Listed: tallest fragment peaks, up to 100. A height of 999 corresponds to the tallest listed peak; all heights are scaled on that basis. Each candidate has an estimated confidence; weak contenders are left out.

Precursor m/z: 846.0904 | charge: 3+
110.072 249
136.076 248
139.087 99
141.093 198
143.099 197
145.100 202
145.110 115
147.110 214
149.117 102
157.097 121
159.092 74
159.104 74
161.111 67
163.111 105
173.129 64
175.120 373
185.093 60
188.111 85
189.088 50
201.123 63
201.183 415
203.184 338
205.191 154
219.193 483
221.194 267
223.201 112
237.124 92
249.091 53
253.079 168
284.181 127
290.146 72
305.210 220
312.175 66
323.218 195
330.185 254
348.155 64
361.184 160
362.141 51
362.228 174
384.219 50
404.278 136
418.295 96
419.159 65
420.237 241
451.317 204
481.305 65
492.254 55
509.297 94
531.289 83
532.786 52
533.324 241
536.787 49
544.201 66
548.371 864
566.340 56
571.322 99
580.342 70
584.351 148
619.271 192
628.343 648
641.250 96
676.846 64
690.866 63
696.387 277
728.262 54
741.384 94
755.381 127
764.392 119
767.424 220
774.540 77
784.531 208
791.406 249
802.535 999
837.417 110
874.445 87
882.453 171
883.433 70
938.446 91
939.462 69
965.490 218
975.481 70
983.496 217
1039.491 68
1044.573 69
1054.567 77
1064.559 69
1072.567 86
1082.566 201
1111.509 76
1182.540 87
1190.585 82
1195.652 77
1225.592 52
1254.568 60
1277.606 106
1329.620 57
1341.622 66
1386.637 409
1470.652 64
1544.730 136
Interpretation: (itraq8)-DLYAN(deam)TVLSGGTTM(ox)YPGIADR [near certain, 99%]
Molecular formula: C103[13C]7H174N27[15N]O38S
Backbone bonds with an ion: 17 of 20
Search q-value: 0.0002
Assigned peaks: 136.076 imm. Y, 175.120 y1, 290.146 y2, 361.184 y3, 420.237 b1, 531.289 y5, 533.324 b2, 628.343 y6, 696.387 b3, 767.424 b4, 791.406 y7, 874.445 y8-CH4SO, 882.453 b5, 938.446 y8, 965.490 b6-H2O, 983.496 b6, 1039.491 y9, 1054.567 a7, 1064.559 b7-H2O, 1082.566 b7, 1190.585 y12-CH4SO, 1195.652 b8, 1254.568 y12, 1277.606 y13-CH4SO, 1341.622 y13

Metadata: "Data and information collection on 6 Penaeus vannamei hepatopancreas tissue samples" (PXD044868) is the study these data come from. The specimen is from Penaeus vannamei. The protein sample was treated with trypsin for digestion. The mass spectrometer was Q Exactive HF.